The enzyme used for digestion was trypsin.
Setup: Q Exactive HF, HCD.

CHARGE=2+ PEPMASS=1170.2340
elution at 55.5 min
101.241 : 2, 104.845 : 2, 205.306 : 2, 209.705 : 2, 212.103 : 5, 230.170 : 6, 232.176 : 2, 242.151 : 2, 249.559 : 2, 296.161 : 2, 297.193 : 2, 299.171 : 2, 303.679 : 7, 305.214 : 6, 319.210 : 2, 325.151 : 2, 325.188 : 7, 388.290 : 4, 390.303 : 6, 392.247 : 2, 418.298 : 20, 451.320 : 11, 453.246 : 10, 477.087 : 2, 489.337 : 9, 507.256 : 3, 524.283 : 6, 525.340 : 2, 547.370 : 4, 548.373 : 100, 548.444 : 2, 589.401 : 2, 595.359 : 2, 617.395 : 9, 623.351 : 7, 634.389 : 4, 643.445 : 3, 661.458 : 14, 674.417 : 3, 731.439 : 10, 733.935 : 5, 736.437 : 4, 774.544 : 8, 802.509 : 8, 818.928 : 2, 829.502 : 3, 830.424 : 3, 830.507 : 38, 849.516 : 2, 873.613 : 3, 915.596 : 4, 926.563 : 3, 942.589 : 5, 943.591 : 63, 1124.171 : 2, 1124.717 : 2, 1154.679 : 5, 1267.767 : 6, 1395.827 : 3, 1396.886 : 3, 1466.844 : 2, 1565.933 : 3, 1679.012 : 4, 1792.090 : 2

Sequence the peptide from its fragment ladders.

The 2+ precursor ion, m/z 1170.2340, has neutral mass 2338.453 Da.

Series: y; read from: C-terminus; start: water plus a proton (19.018):
y1 451.320: +432.302 = K(+304.21)
y2 548.373: +97.053 = P
y3 661.458: +113.085 = L/I
y4 774.544: +113.086 = L/I
y5 873.613: +99.069 = V
y 1396.886: +523.273 = a gap that this step does not resolve
From the last y ion up to MH+: 942.57 = a gap that this step does not resolve

b ladder, starting at 1.007 for a proton, read from the N-terminus:
b1 418.298: +417.291 = L/I with the terminal +304.21
b2 489.337: +71.039 = A
b3 617.395: +128.058 = Q
b4 674.417: +57.022 = G
b5 731.439: +57.022 = G
b6 830.507: +99.068 = V
b7 943.591: +113.084 = L/I
b9 1154.679: +211.088 = a gap consistent with N + P
b10 1267.767: +113.088 = L/I
b11 1395.827: +128.060 = Q
b13 1565.933: +170.106 = a gap consistent with A + V, or G + L/I
b14 1679.012: +113.079 = L/I
b15 1792.090: +113.078 = L/I
MH+ - H2O - last b ion: 529.36 = a gap consistent with K(+304.21) + P

Joining the ladders at b 1395.827 and y 873.613: 71.03 = A

What the steps support is (+304.21)-LAQGGVL[211.088 Da]LQAVLLPK(+304.21); they leave the rest open. L is written for L/I.

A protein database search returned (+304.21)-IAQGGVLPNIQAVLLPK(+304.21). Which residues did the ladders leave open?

- PN: calculated 211.096, observed 211.088
Total: 2338.460 Da calculated, 2338.453 Da from the precursor.

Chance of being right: 99%
Fragment annotation: 548.373 y2 | 943.591 b7 | 830.507 b6 | 418.298 b1 | 661.458 y3 | 451.320 y1 | 731.439 b5 | 453.246 internal PNIQ | 489.337 b2 | 617.395 b3 | 802.509 a6 | 774.544 y4 | 325.188 internal LPN | 623.351 internal PNIQAV | 524.283 internal PNIQA | 305.214 cleaved tag | 1267.767 b10 | 390.303 a1 | 212.103 internal PN | 1154.679 b9 | 915.596 a7 | 1679.012 b14 | 1395.827 b11 | 926.563 b7-NH3 | 674.417 b4 | 1396.886 y10 | 1565.933 b13 | 873.613 y5 | 643.445 y3-H2O | 299.171 internal QAV | 1792.090 b15 | 589.401 a3 | 242.151 internal IQ